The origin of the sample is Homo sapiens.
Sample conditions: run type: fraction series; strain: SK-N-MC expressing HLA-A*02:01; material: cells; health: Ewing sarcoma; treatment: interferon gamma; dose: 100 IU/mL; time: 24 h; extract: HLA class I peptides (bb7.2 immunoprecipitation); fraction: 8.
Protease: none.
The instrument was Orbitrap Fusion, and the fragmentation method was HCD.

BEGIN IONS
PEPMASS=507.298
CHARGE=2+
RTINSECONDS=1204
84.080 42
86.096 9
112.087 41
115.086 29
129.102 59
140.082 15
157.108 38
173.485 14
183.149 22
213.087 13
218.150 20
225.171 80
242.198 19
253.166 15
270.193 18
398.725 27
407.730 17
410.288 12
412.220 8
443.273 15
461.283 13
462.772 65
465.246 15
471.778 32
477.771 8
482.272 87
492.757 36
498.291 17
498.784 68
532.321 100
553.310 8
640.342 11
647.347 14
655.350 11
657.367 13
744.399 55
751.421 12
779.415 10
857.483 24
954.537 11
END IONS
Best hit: RLPDASRKA
Match confidence: confident
Next best: none close
Protein: Microtubule-associated protein 1A (MAP1A, P78559); Protein positions: 144-152; Organism: Homo sapiens; Order not fixed by the main ion series: none
Assignments:
imm. K-NH3: 84.080
imm. L/I: 86.096
imm. R-NH3: 112.087
internal PD: 213.087
y2: 218.150
a2: 242.198
b2-NH3: 253.166
b2: 270.193
b7(2+): 398.725
y4-H2O: 443.273
y4: 461.283
b8(2+): 462.772
b4-NH3: 465.246
b4: 482.272
precursor-H2O(2+): 498.291
precursor-NH3(2+): 498.784
y5: 532.321
b5: 553.310
b6: 640.342
y6: 647.347
internal PDASRK: 655.350
y7: 744.399
b7-NH3: 779.415
y8: 857.483